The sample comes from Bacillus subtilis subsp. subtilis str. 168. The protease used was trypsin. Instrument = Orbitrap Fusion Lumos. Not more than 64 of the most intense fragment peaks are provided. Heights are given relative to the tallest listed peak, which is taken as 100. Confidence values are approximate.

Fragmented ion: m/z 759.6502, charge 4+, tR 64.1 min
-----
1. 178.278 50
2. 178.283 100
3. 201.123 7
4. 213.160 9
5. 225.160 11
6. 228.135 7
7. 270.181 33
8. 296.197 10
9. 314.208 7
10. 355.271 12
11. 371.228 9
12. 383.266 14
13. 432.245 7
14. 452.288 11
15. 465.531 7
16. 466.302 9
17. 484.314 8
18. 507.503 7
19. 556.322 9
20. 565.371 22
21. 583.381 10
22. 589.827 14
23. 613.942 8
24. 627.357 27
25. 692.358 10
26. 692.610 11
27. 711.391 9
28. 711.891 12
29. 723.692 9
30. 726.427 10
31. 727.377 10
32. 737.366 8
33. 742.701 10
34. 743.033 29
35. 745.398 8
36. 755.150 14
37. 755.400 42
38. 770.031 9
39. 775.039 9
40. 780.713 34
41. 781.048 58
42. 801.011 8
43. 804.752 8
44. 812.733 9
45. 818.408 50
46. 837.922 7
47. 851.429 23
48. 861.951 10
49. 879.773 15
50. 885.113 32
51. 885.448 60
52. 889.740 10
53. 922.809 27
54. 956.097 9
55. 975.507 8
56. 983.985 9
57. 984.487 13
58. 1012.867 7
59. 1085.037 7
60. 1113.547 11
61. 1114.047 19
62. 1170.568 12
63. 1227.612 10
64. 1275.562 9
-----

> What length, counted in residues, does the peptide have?
It contains 29 residues.

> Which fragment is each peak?
556.32: y5, 627.36: y6 +A, 726.43: y7 +V, 432.25: y8(2+) +H, 589.83: y11(2+) +IAM, 711.39: y13(2+) +KD, 861.95: y16(2+) +ETA, 983.99: y18(2+) +DE, 1085.04: y20(2+) +TT, 723.69: y20(3+), 1113.55: y21(2+) +G, 742.70: y21(3+), 1170.57: y22(2+) +N, 780.71: y22(3+), 818.41: y23(3+) +L, 851.43: y24(3+) +V, 885.11: y25(3+) +T, 922.81: y26(3+) +L, 692.36: y26(4+), 270.18: b3 +IGV, 383.27: b4 +L, 484.31: b5 +T, 583.38: b6 +V, 466.30: b5-H2O, 565.37: b6-H2O, 355.27: a4, 755.15: p-H2O(4+), 755.40: p-NH3(4+), 201.12: TV internal, 213.16: VL internal, 228.14: LN internal, 296.20: VLT-H2O internal, 314.21: VLT internal, 371.23: GVLT internal, 692.61: y26(4+)+i, 711.89: y13(2+)+i, 781.05: y22(3+)+i, 885.45: y25(3+)+i, 984.49: y18(2+)+i, 1114.05: y21(2+)+i

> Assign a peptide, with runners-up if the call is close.
IGVLTVLNGTTDEETAKDIAMHVAAVNPR (99%)